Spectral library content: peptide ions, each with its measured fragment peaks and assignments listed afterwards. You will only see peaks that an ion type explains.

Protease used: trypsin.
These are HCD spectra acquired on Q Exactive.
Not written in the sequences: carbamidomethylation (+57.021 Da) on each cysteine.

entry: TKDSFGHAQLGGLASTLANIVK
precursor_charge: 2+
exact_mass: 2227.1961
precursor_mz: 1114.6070
mz_array: [186.087,200.139,228.134,230.150,246.181,299.171,345.177,359.265,473.309,544.346,579.277,636.297,657.429,692.355,745.363,755.343,758.477,773.357,777.389,786.393,816.401,826.384,833.931,842.935,844.394,845.509,878.454,916.546,926.471,935.477,942.520,972.454,983.512,992.018,1000.035,1041.553,1042.055,1057.545,1067.528,1085.538,1086.653,1105.602,1106.099,1142.559,1143.673,1199.580,1256.758,1312.666,1367.801,1383.702,1455.856,1470.735,1571.782,1592.913,1649.936,1684.867,1755.903,1756.905,1869.940]
intensity_array: [15,17,31,17,79,45,17,43,79,65,15,18,22,28,37,19,22,89,36,25,23,20,34,28,90,38,59,36,18,77,27,75,18,75,24,23,32,19,20,86,22,38,78,27,100,18,56,41,20,52,76,18,16,27,32,25,28,33,23]
label: ["int(AN)","int(NI-CO)","int(NI)","b2","y2","int(QLG)","b3","y3","y4","y5","b5","b6","y6","b14^2","a7","b7-H2O","y7","b7","b16-H2O^2","b16^2","a8","b8-H2O","b17-H2O^2","b17^2","b8","y8","b18^2","y9","b19-H2O^2","b19^2","y19^2","b9","b20-NH3^2","b20^2","y20^2","b21^2","b21^2+i","a10","b10-H2O","b10","y11","prec-H2O^2","prec-NH3^2","b11","y12","b12","y13","b13","y14-NH3","b14","y15","b15","b16","y16","y17","b17","b18","b18+i","b19"]
Reliability: 99%

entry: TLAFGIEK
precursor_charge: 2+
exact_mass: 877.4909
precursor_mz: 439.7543
mz_array: [74.061,84.045,84.081,86.097,102.055,120.081,129.102,130.086,143.118,147.113,157.133,171.113,185.128,187.144,191.118,215.139,219.113,258.145,276.134,276.155,446.261,593.329,664.366]
intensity_array: [6,3,15,100,3,13,12,5,9,11,2,3,1,46,3,9,2,4,4,4,3,3,11]
label: ["a1","imm. E-H2O","imm. K-NH3","imm. L/I","imm. E","imm. F","y1-H2O","y1-NH3","int(GI-CO)","y1","int(LA-CO)","int(GI)","int(LA)","a2","int(AF-CO)","b2","int(AF)","y2-H2O","int(AFG)","y2","y4","y5","y6"]
Reliability: 99%